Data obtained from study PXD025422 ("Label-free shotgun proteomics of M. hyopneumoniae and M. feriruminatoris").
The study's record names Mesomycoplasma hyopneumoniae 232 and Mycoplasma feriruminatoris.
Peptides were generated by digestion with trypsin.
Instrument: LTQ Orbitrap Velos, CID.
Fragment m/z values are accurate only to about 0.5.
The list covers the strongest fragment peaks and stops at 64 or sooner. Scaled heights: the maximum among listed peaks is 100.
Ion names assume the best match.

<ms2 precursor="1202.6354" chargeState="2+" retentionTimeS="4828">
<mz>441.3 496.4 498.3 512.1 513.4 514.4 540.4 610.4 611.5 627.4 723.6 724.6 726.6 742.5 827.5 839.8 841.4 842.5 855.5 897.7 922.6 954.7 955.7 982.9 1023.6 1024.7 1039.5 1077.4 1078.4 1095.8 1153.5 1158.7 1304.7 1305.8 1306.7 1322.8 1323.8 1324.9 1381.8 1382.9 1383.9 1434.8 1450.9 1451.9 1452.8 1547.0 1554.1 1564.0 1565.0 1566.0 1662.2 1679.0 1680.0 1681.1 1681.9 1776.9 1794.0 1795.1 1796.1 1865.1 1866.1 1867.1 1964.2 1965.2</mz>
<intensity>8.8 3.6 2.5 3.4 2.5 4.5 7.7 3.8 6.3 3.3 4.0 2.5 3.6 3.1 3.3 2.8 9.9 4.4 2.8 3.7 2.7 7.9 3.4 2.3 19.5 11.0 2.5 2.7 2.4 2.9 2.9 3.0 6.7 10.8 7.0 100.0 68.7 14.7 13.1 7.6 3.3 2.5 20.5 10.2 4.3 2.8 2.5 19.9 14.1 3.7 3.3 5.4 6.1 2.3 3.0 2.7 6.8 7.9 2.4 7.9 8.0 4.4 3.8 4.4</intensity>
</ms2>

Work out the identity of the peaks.
y4 496.4, y5 610.4, y6 723.6, y8 922.6, y9 1023.6, y12 1322.8, y13 1450.9, y14 1564.0, y15 1679.0, y16 1794.0, y16^2 897.7, y17 1865.1, y18 1964.2, y20^2 1095.8, b4 441.3, b5 540.4, b6 611.5, b7 726.6, b8 841.4, b9 954.7, b13 1381.8, b16 1681.9, b17 1795.1, y12-H2O 1304.7, y12-NH3 1305.8, y14-NH3 1547.0, b8+i 842.5, b9+i 955.7, y9+i 1024.7, y12-NH3+i 1306.7, y12+i 1323.8, b13+i 1382.9, y13+i 1451.9, y14+i 1565.0, y15+i 1680.0, b17+i 1796.1, y17+i 1866.1, y18+i 1965.2

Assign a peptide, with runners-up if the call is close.
DVIIVADDLKPSDTAQLNSYVK (prob. 0.99)

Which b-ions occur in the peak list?
b4, b5, b6, b7, b8, b9, b13, b16 and b17.